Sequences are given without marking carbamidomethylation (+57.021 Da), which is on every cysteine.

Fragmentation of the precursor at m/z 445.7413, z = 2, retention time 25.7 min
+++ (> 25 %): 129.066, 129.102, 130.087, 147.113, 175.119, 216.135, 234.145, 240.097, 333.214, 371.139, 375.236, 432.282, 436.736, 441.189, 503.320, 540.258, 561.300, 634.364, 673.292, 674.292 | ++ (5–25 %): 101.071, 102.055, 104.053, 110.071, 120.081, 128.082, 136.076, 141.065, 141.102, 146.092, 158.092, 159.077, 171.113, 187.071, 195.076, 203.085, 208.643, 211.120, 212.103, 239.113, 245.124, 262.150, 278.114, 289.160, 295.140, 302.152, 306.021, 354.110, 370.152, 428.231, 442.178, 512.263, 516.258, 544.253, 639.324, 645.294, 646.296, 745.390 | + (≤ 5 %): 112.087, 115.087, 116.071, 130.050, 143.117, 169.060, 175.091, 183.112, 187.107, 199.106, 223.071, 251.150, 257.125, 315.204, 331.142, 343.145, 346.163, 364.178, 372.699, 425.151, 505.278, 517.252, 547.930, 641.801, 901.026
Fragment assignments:
| m/z | ion |
|---|---|
| 147.11 | y1 +K |
| 234.15 | y2 +S |
| 333.21 | y3 +V |
| 432.28 | y4 +V |
| 503.32 | y5 +A |
| 634.36 | y6 +M |
| 257.13 | b2 +QQ |
| 129.10 | y1-H2O |
| 130.09 | y1-NH3 |
| 216.14 | y2-H2O |
| 315.20 | y3-H2O |
| 745.39 | y7-NH3 |
| 239.11 | b2-H2O |
| 240.10 | b2-NH3 |
| 370.15 | b3-H2O |
| 371.14 | b3-NH3 |
| 441.19 | b4-H2O |
| 442.18 | b4-NH3 |
| 540.26 | b5-H2O |
| 639.32 | b6-H2O |
| 101.07 | a1 |
| 436.74 | p-H2O++ |
| 143.12 | internal AV-CO |
| 171.11 | internal AV |
| 175.09 | internal MA-CO |
| 187.11 | internal VS |
| 203.09 | internal MA |
| 302.15 | internal MAV |
| 331.14 | internal QMA |
| 104.05 | imm M |
Peptide call: QQMAVVSK
Assignment confidence: secure
PTMs: none; Formula: C37H67N11O12S; Theoretical neutral mass: 889.4691 Da; Backbone bonds with an ion: 6 of 7; Species: Homo sapiens; Neutral mass: 889.468 Da; Order not fixed by the main ion series: none

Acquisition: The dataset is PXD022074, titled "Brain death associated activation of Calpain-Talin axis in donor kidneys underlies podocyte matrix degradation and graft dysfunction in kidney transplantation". Derived from Homo sapiens. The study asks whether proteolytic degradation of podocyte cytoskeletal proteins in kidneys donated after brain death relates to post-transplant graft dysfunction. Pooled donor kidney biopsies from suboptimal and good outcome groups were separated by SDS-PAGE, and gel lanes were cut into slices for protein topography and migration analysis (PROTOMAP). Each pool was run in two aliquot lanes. Recorded for this sample: run type: fraction series; material: kidney cortex biopsy, pooled; fraction: gel slice 15. The peptides come from proteins digested with trypsin. MS instrument: Q Exactive HF.